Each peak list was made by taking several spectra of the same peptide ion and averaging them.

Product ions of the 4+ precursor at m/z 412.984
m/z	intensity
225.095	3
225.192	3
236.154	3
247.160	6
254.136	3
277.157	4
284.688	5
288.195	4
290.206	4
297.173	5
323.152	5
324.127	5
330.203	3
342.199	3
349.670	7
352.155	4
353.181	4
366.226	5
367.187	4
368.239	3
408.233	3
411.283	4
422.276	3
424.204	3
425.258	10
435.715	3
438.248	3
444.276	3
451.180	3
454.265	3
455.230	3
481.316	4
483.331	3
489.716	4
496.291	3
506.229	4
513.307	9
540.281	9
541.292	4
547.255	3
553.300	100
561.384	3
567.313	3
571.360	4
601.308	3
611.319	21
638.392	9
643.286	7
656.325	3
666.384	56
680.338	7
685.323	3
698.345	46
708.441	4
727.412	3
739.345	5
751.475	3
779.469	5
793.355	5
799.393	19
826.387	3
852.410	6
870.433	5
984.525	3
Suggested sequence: ALRPDLLATSADHLR [0.99]
Molecular formula: C71H121N23O22
Calculated monoisotopic mass: 1647.9057 Da
Intensity explained: 67%
Bonds covered: 9 of 14
Order not fixed by the main ion series: A1-D5, L14-R15
Ion assignments: 277.16 [b5²⁺], 288.20 [y2], 324.13 [internal-ADH], 342.20 [internal-DLL], 349.67 [y6²⁺], 408.23 [y3-NH3], 425.26 [y3], 435.72 [y8²⁺], 540.28 [y4], 541.29 [y4 iso1], 553.30 [b5], 611.32 [y5], 638.39 [a6], 666.38 [b6], 680.34 [y6-H2O], 698.35 [y6], 751.48 [a7], 779.47 [b7], 799.39 [y7], 852.41 [y8-H2O], 870.43 [y8]

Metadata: The sample was obtained from Zea mays. Frag. method: CID.